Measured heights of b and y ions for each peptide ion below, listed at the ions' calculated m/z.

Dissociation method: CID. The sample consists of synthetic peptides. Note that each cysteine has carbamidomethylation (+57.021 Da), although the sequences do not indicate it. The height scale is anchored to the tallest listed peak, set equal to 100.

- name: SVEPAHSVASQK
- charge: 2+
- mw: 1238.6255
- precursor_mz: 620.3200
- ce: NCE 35
462.7485 : 100% = y9^2; 924.4897 : 78% = y9; 527.2698 : 27% = y10^2; 378.7036 : 19% = y7^2; 756.3999 : 16% = y7; 433.2405 : 9% = y4; 316.1503 : 8% = b3; 187.1077 : 8% = b2; 878.4366 : 7% = b9; 1053.5323 : 7% = y10;
362.2034 : 7% = y3; 532.3090 : 6% = y5; 576.8040 : 6% = y11^2; 414.2221 : 5% = y8^2; 807.3995 : 5% = b8; 965.4687 : 4% = b10; 827.4370 : 4% = y8; 1093.5272 : 3% = b11; 484.2402 : 2% = b5; 275.1714 : 2% = y2;
708.3311 : 2% = b7; 483.2380 : 1% = b10^2; 413.2031 : 1% = b4; 310.1741 : 1% = y6^2; 619.3409 : 1% = y6

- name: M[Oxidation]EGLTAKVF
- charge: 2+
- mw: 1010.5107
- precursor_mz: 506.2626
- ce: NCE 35
423.7231 : 100% = b8^2; 846.4390 : 76% = b8; 565.3344 : 61% = y5; 735.4399 : 50% = y7; 747.3705 : 44% = b7; 166.0863 : 34% = y1; 464.2867 : 31% = y4; 447.1908 : 31% = b4; 265.1547 : 27% = y2; 277.0853 : 26% = b2;
334.1067 : 21% = b3; 393.2496 : 21% = y3; 619.2756 : 19% = b6; 374.1889 : 15% = b7^2; 678.4185 : 13% = y6; 548.2385 : 11% = b5; 432.7449 : 4% = y8^2; 864.4825 : 4% = y8; 368.2236 : 1% = y7^2; 283.1708 : 1% = y5^2

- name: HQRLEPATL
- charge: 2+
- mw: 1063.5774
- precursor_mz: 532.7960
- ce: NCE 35
467.2487 : 100% = b8^2; 664.3525 : 61% = b5; 416.7249 : 42% = b7^2; 401.2395 : 30% = y4; 832.4424 : 17% = b7; 927.5258 : 12% = y8; 233.1496 : 11% = y2; 799.4672 : 10% = y7; 381.2063 : 8% = b6^2; 332.6799 : 4% = b5^2;
422.2259 : 4% = b3; 266.1248 : 4% = b2; 933.4901 : 2% = b8; 761.4053 : 1% = b6; 464.2665 : 1% = y8^2; 268.1586 : 1% = b4^2; 535.3099 : 1% = b4; 304.1867 : 1% = y3; 643.3661 : 1% = y6; 400.2372 : 1% = y7^2

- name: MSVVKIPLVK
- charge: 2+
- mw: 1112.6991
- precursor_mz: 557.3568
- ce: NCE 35
697.4971 : 100% = y6; 796.5655 : 79% = y7; 456.3181 : 56% = y4; 569.4021 : 53% = y5; 448.3206 : 47% = y8^2; 967.6009 : 46% = b9; 658.3956 : 34% = b6; 318.1482 : 28% = b3; 491.8366 : 26% = y9^2; 868.5325 : 25% = b8;
895.6339 : 19% = y8; 417.2166 : 19% = b4; 398.7864 : 14% = y7^2; 982.6660 : 12% = y9; 246.1812 : 9% = y2; 219.0798 : 6% = b2; 545.3116 : 6% = b5; 484.3041 : 4% = b9^2; 349.2522 : 3% = y6^2; 359.2653 : 3% = y3;
755.4484 : 2% = b7; 273.1594 : 2% = b5^2; 378.2278 : 1% = b7^2

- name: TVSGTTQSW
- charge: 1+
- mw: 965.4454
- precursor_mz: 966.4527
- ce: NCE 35
766.3366 : 100% = y7; 762.3629 : 45% = b8; 675.3308 : 28% = b7; 679.3046 : 11% = y6; 622.2831 : 11% = y5; 521.2354 : 11% = y4; 420.1878 : 8% = y3; 547.2722 : 6% = b6; 446.2245 : 3% = b5; 292.1292 : 1% = y2;
345.1768 : 1% = b4; 865.4050 : 1% = y8

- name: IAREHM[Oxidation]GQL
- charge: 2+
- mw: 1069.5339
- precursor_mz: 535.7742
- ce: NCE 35
470.2269 : 100% = b8^2; 470.2722 : 100% = b4; 479.2322 : 75% = y8^2; 607.3311 : 22% = b5; 754.3665 : 10% = b6; 464.2173 : 8% = y4; 377.6869 : 5% = b6^2; 811.3879 : 5% = b7; 341.2296 : 4% = b3; 406.1976 : 4% = b7^2;
443.7136 : 4% = y7^2; 601.2762 : 3% = y5; 317.1819 : 3% = y3; 260.1605 : 3% = y2; 730.3188 : 2% = y6; 886.4200 : 1% = y7; 939.4465 : 1% = b8; 304.1692 : 1% = b5^2; 185.1284 : 1% = b2; 301.1418 : 1% = y5^2

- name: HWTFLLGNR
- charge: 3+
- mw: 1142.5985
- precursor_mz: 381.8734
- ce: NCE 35
346.1833 : 100% = y3; 399.7185 : 97% = b6^2; 459.2674 : 72% = y4; 685.3456 : 63% = b5; 343.1765 : 55% = b5^2; 572.2616 : 51% = b4; 572.3515 : 51% = y5; 230.1373 : 50% = y4^2; 286.6344 : 18% = b4^2; 286.6794 : 18% = y5^2;
428.2292 : 9% = b7^2; 289.1619 : 5% = y2; 324.1455 : 3% = b2; 425.1932 : 2% = b3; 485.2507 : 1% = b8^2; 360.2136 : 1% = y6^2; 175.1190 : 1% = y1; 213.1002 : 1% = b3^2; 173.5953 : 1% = y3^2; 798.4297 : 1% = b6;
503.7771 : 1% = y8^2; 719.4199 : 1% = y6

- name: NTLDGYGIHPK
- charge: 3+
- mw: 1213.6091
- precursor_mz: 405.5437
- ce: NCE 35
500.2665 : 100% = y9^2; 444.2089 : 35% = b4; 551.3300 : 28% = y5; 386.2110 : 14% = y7^2; 244.1656 : 13% = y2; 276.1686 : 13% = y5^2; 216.0979 : 13% = b2; 534.7591 : 13% = b10^2; 550.7904 : 10% = y10^2; 381.2245 : 9% = y3;
501.2303 : 8% = b5; 247.6579 : 6% = y4^2; 494.3085 : 5% = y4; 486.2327 : 4% = b9^2; 357.7003 : 3% = y6^2; 329.1819 : 2% = b3; 191.1159 : 2% = y3^2; 147.1128 : 1% = y1; 771.4148 : 1% = y7; 664.2937 : 1% = b6;
714.3933 : 1% = y6; 886.4418 : 1% = y8; 721.3151 : 1% = b7; 834.3992 : 1% = b8

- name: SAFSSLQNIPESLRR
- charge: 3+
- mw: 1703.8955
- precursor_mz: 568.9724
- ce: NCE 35
773.9205 : 100% = y13^2; 700.3862 : 59% = y12^2; 556.8122 : 28% = y9^2; 656.8702 : 16% = y11^2; 613.3542 : 13% = y10^2; 379.2194 : 5% = y6^2; 306.1448 : 5% = b3; 492.7829 : 5% = y8^2; 765.8992 : 4% = b14^2; 393.1768 : 3% = b4;
593.2930 : 3% = b6; 480.2089 : 2% = b5; 660.3787 : 1% = y5; 948.4785 : 1% = b9; 531.3362 : 1% = y4; 721.3515 : 1% = b7; 435.7614 : 1% = y7^2; 757.4315 : 1% = y6; 835.3945 : 1% = b8; 330.6930 : 1% = y5^2;
444.3041 : 1% = y3; 870.5156 : 1% = y7; 175.1190 : 1% = y1; 331.2201 : 1% = y2; 166.1137 : 1% = y2^2

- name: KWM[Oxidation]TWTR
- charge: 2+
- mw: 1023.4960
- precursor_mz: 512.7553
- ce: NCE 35
896.4083 : 100% = y6; 710.3290 : 42% = y5; 563.2646 : 23% = b4; 563.2936 : 23% = y4; 448.7078 : 19% = y6^2; 462.2169 : 9% = b3; 462.2459 : 9% = y3; 315.1815 : 5% = b2; 276.1666 : 4% = y2; 850.3916 : 4% = b6;
175.1190 : 4% = y1; 749.3439 : 2% = b5; 425.6995 : 1% = b6^2; 282.1360 : 1% = b4^2; 282.1505 : 1% = y4^2; 375.1756 : 1% = b5^2; 355.6682 : 1% = y5^2

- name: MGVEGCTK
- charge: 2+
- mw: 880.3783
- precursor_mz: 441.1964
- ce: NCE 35
594.2552 : 100% = y5; 750.3451 : 96% = y7; 465.2126 : 55% = y4; 288.1376 : 42% = b3; 417.1802 : 40% = b4; 693.3236 : 39% = y6; 189.0692 : 30% = b2; 347.1654 : 24% = y6^2; 408.1911 : 5% = y3; 248.1605 : 3% = y2;
735.2800 : 3% = b7; 634.2324 : 3% = b6; 375.6762 : 2% = y7^2; 147.1128 : 1% = y1; 474.2017 : 1% = b5; 297.6312 : 1% = y5^2; 233.1099 : 1% = y4^2

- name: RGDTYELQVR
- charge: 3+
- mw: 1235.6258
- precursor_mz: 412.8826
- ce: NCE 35
361.6588 : 100% = b6^2; 515.3300 : 97% = y4; 402.2459 : 83% = y3; 722.3104 : 67% = b6; 644.3726 : 62% = y5; 593.2678 : 58% = b5; 430.2045 : 50% = b4; 274.1874 : 48% = y2; 258.1686 : 40% = y4^2; 297.1375 : 29% = b5^2;
418.2009 : 25% = b7^2; 482.2302 : 23% = b8^2; 322.6899 : 22% = y5^2; 404.2216 : 17% = y6^2; 175.1190 : 16% = y1; 531.7643 : 13% = b9^2; 201.6266 : 5% = y3^2; 215.6059 : 4% = b4^2; 835.3945 : 3% = b7; 329.1568 : 2% = b3;
512.2589 : 2% = y8^2; 540.7697 : 2% = y9^2; 963.4531 : 1% = b8; 214.1299 : 1% = b2; 454.7455 : 1% = y7^2; 807.4359 : 1% = y6; 165.0820 : 1% = b3^2

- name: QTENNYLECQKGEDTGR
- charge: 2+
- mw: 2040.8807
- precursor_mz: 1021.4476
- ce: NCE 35
333.1881 : 100% = y3; 634.2791 : 98% = y6; 733.3224 : 81% = b12^2; 1050.4633 : 71% = y9; 1179.5059 : 58% = y10; 842.3732 : 54% = y14^2; 1292.5900 : 42% = y11; 1709.7072 : 30% = b14; 762.3741 : 28% = y7; 448.2150 : 28% = y4;
957.4183 : 24% = y16^2; 785.3517 : 23% = y13^2; 906.8945 : 23% = y15^2; 890.4326 : 18% = y8; 1455.6533 : 15% = y12; 577.2576 : 11% = y5; 992.4319 : 10% = b8; 1569.6962 : 8% = y13; 728.3303 : 8% = y12^2; 1408.6162 : 7% = b11;
1594.6802 : 6% = b13; 863.3893 : 4% = b7; 1683.7391 : 3% = y14; 1152.4626 : 3% = b9; 525.7353 : 3% = y9^2; 1810.7549 : 2% = b15; 1280.5212 : 2% = b10; 750.3053 : 2% = b6; 1812.7817 : 2% = y15; 855.3572 : 2% = b14^2;
473.1991 : 2% = b4; 797.8438 : 2% = b13^2; 905.8810 : 1% = b15^2; 587.2420 : 1% = b5; 590.2566 : 1% = y10^2; 934.3918 : 1% = b16^2; 359.1561 : 1% = b3; 1465.6376 : 1% = b12; 1867.7762 : 1% = b16; 445.7200 : 1% = y8^2

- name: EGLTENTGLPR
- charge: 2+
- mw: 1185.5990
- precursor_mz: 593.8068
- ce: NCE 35
272.1661 : 100% = y5^2; 272.1717 : 100% = y2; 657.3679 : 43% = y6; 887.4581 : 35% = y8; 442.2773 : 30% = y4; 786.4105 : 25% = y7; 915.4418 : 24% = b9; 543.3250 : 16% = y5; 385.2558 : 16% = y3; 444.2327 : 10% = y8^2;
500.7747 : 6% = y9^2; 530.2457 : 6% = b5; 300.1554 : 6% = b3; 401.2031 : 3% = b4; 175.1190 : 3% = y1; 187.0713 : 3% = b2; 644.2886 : 2% = b6; 802.3577 : 2% = b8; 745.3363 : 2% = b7; 1000.5422 : 1% = y9;
1012.4946 : 1% = b10; 1057.5636 : 1% = y10; 329.1876 : 1% = y6^2